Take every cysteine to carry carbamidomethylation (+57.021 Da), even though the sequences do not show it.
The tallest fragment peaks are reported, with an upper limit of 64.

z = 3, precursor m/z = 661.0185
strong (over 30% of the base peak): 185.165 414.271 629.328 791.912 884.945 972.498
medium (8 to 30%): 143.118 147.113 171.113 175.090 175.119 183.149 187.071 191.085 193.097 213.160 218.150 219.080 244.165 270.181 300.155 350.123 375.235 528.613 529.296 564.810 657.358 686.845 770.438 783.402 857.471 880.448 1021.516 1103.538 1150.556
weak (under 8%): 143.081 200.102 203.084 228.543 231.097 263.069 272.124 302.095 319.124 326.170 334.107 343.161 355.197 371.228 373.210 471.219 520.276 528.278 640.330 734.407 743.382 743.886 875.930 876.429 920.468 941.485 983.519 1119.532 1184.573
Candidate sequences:
1. VIGEPIDEQGPIRSDISR, very high
Modified residues: none
Molecular formula: C84H141N25O30
Monoisotopic mass: 1980.0276 Da
Error: +3.1 ppm
Backbone bonds with an ion: 10 of 17
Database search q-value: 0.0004
Species: Caulobacter vibrioides
Peak assignments: 175.119: y1+; 375.235: y3+; 564.810: y10++; 629.328: y11++; 686.845: y12++; 743.382: y13++; 791.912: y14++; 884.945: y16++; 941.485: y17++; 213.160: b2+; 270.181: b3+; 983.519: y9-NH3+; 783.402: y14-NH3++; 876.429: y16-NH3++; 185.165: a2+; 143.118: IG-CO internal; 171.113: IG internal; 187.071: GE internal; 300.155: IGE internal; 326.170: PID internal; 743.886: y13++ isotope

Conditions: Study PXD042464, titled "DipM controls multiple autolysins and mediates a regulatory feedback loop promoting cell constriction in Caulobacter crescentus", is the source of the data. Source organism: Caulobacter vibrioides. Sample details: strain: NA1000 derivative; material: cells; extract: anti-FLAG co-immunoprecipitation after formaldehyde crosslinking. The digest was prepared with trypsin. The fragmentation method was HCD, and the measurements were made on Q Exactive Plus.